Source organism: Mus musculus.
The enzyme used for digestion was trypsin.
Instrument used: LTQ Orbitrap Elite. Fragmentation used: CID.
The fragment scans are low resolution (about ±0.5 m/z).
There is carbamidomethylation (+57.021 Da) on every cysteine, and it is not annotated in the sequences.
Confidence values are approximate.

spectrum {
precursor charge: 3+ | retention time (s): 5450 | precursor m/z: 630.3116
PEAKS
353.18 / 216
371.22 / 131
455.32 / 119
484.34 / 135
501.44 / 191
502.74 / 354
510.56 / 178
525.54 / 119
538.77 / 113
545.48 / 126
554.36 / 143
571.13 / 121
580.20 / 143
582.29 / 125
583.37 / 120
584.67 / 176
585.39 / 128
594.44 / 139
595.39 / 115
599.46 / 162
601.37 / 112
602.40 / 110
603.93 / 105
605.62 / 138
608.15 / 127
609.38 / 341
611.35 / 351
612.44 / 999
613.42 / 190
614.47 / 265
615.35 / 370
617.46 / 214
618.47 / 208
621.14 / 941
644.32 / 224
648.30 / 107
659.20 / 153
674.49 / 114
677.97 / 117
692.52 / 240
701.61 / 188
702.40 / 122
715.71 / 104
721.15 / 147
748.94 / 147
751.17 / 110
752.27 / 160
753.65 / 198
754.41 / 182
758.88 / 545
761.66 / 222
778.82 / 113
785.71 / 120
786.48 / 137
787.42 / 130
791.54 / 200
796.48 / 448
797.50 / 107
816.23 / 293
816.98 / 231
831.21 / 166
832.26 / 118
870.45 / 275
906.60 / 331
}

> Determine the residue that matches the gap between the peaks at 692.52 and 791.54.
With a residue mass of 99.07, valine (V) matches the gap of 99.02.

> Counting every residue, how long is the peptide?
The peptide is 15 residues long.

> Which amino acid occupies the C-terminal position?
Lysine, symbol K.

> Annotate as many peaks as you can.
692.52,y5
791.54,y6
906.60,y7
510.56,y8^2
816.98,y13^2
644.32,b5
870.45,b7
599.46,b10^2
758.88,b12^2
674.49,y5-H2O

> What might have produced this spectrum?
QQEEEPEIDVW(+3.99)ELLK
P(correct): 90%

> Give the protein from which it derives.
Myosin-binding protein C, slow-type (Mybpc1, A0A571BEN1), residues 188 to 202.

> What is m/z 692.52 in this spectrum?
The ion observed at m/z 692.52 is y5. It represents the last 5 residues (WELLK), charge 1+.

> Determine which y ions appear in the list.
y5, y6, y7, y8 and y13.

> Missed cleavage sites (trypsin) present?
Missed cleavages: none.